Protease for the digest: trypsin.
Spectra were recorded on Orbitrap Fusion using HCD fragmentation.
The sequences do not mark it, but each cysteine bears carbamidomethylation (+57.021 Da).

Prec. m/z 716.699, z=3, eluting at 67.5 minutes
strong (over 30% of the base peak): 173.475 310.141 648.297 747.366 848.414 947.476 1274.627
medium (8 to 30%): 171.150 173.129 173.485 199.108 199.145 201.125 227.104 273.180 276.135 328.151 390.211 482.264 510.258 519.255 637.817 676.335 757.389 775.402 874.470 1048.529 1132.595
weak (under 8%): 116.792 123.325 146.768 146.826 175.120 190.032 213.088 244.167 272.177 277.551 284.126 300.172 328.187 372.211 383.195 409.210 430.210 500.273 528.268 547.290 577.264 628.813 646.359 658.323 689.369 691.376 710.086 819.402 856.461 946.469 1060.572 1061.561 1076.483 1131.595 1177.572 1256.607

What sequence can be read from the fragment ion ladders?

For precursor m/z 716.699 and charge 3+: neutral mass 2147.075 Da.

y series | from C-terminus | start H2O + H+ (19.018):
y1 175.120: +156.102 = R
y 390.211: +215.091 = perhaps N + T, or Q + S (order unknown)
y 519.255: +129.044 = E
y 648.297: +129.042 = E
y 747.366: +99.069 = V
y 848.414: +101.048 = T
y 947.476: +99.062 = V
y 1048.529: +101.053 = T
y 1177.572: +129.043 = E
y 1274.627: +97.055 = P
Remaining mass between the last y ion and MH+: 873.46 = residues not identified by this step

b series (read from the N-terminus; start 1.007, a proton):
b2 199.145: +198.138 = a gap consistent with V + V
b3 328.187: +129.042 = E
b5 500.273: +172.086 = perhaps A + T (order unknown)
b 775.402: +275.129 = perhaps F + Q, or K + M(+15.99) (order unknown)
b 874.470: +99.068 = V

From these steps alone: <198.138>E<172.086><275.129>VPETVTVEE<215.091>R.

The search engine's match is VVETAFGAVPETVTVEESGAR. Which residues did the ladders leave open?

198.138 Da is VV, whose residues add up to 198.137.
172.086 Da is TA, whose residues add up to 172.085.
275.129 Da is FGA, whose residues add up to 275.127.
215.091 Da is SGA, whose residues add up to 215.091.
Whole peptide: calculated 2147.075 Da, measured 2147.075.

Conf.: 0.99
Labelled peaks:
- a2, 171.150
- int TV-CO, 173.129
- y1, 175.120
- int PE-CO, 199.108
- b2, 199.145
- int TV, 201.125
- int PE, 227.104
- int AFG, 276.135
- int PET-H2O, 310.141
- int PET, 328.151
- b3, 328.187
- y4, 390.211
- b5-H2O, 482.264
- b5, 500.273
- y5, 519.255
- int PETVT, 528.268
- y12-H2O++, 628.813
- y12++, 637.817
- y6, 648.297
- y7, 747.366
- b8-H2O, 757.389
- b8, 775.402
- y8, 848.414
- b9-H2O, 856.461
- b9, 874.470
- y9, 947.476
- y10, 1048.529
- y11, 1177.572
- y12-H2O, 1256.607
- y12, 1274.627